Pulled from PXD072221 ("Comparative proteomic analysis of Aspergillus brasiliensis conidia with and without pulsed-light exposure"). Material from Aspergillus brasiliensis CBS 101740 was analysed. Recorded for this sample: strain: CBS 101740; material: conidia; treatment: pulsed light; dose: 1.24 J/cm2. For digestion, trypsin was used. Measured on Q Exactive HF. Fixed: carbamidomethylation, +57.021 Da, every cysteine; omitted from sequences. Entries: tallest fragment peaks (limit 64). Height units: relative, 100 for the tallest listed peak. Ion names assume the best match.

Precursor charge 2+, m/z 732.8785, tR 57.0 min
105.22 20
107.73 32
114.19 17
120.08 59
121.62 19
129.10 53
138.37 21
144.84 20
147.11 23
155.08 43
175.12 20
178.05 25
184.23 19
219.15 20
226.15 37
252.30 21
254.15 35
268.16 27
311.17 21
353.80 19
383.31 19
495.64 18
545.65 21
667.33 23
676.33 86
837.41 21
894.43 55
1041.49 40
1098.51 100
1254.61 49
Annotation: 147.11 = y1 | 837.41 = y8 | 894.43 = y9 | 1041.49 = y10 | 1098.51 = y11 | 1254.61 = y13 | 676.33 = y14 2+ | 268.16 = b3 | 129.10 = y1-H2O | 667.33 = y14-H2O 2+ | 155.08 = internal PG | 254.15 = internal PGV | 311.17 = internal PGVG | 120.08 = imm(F)
Plausible peptides:
  IPGVGFGTFANEGAK, probability 99%
Modified residues: none
Theoretical neutral mass: 1463.7409 Da
Error: +1.1 ppm
Intensity explained: 65%
Backbone bonds with an ion: 8 of 14
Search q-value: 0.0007
Protein: D-xylose reductase [NAD(P)H] (ASPBRDRAFT_40027, A0A1L9USV6)
Taxon: Aspergillus brasiliensis
Neutral mass: 1463.742 Da